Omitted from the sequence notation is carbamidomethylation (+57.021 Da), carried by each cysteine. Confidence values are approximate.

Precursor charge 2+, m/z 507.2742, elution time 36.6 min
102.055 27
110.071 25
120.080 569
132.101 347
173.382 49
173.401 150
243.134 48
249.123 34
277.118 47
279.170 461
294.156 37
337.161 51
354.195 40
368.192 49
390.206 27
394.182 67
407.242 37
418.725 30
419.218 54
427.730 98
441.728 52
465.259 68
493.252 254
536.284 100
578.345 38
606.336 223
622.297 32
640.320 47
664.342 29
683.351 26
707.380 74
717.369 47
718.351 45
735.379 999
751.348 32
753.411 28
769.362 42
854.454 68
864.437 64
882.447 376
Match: AQHGVLEFL (near certain)
Modifications: none
Calculated monoisotopic mass: 1012.5342 Da
Bond coverage: 6 of 8
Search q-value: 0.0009
Protein: NADH-quinone oxidoreductase (nqo3, A0A0D8FYQ4)
Precursor neutral mass: 1012.534 Da
Peptide ends: one end was not made by the enzyme
Peak assignments:
E immonium	102.055
H immonium	110.071
F immonium	120.080
y(1)	132.101
int LE	243.134
int EF-28	249.123
int EF	277.118
y(2)	279.170
int HGV	294.156
b(3)	337.161
b(7)^2	368.192
y(3)-18	390.206
b(4)	394.182
int HGVL	407.242
b(8)^2	441.728
a(5)	465.259
b(5)	493.252
a(6)	578.345
b(6)	606.336
a(7)	707.380
b(7)-18	717.369
b(7)-17	718.351
b(7)	735.379
a(8)	854.454
b(8)-18	864.437
b(8)	882.447

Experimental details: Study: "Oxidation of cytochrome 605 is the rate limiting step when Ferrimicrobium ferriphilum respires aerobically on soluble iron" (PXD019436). Derived from Ferrimicrobium acidiphilum DSM 19497. Enzyme: trypsin. Fragmentation by HCD; spectra measured on Orbitrap Fusion.